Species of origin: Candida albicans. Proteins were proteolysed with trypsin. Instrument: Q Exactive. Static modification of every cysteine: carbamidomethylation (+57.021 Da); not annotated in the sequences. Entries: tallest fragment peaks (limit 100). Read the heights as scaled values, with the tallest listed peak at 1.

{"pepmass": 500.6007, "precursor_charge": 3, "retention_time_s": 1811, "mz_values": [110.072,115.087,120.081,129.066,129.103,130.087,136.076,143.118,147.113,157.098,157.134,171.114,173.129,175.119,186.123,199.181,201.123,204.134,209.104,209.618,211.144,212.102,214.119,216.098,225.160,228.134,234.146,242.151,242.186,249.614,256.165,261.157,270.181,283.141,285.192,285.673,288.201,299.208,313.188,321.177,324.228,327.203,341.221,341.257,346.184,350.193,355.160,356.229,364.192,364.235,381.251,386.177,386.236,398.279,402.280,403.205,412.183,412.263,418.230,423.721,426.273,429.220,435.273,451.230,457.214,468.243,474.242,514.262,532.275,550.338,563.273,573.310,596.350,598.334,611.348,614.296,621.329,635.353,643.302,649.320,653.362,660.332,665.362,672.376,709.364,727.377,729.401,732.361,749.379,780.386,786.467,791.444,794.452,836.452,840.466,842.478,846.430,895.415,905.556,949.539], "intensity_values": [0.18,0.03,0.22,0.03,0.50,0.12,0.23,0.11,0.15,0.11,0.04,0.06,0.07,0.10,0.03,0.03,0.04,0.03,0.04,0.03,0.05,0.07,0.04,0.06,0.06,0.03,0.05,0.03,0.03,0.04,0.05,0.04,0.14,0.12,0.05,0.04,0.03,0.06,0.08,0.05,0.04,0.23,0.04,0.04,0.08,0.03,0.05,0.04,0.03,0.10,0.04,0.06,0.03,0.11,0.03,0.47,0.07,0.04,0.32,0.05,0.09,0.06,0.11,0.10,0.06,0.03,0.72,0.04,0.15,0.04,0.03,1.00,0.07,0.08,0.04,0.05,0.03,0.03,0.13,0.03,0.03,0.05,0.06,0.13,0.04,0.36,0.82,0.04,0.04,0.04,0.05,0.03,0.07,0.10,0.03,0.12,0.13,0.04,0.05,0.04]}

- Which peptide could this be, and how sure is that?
  LIHAYELQNPSSK [99%]

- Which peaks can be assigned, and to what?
    110.072 immonium H
  129.103 y1-H2O
  130.087 y1-NH3
  136.076 immonium Y
  147.113 y1
  199.181 a2
  209.618 y4 2+
  234.146 y2
  321.177 y3
  364.192 b6 2+
  364.235 b3
  418.230 y4
  435.273 b4
  514.262 y5-H2O
  532.275 y5
  598.334 b5
  643.302 y6-NH3
  660.332 y6
  709.364 b6-H2O
  727.377 b6
  840.466 b7

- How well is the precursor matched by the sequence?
  The m/z calculates to 500.5999, so the error is +1.5 ppm.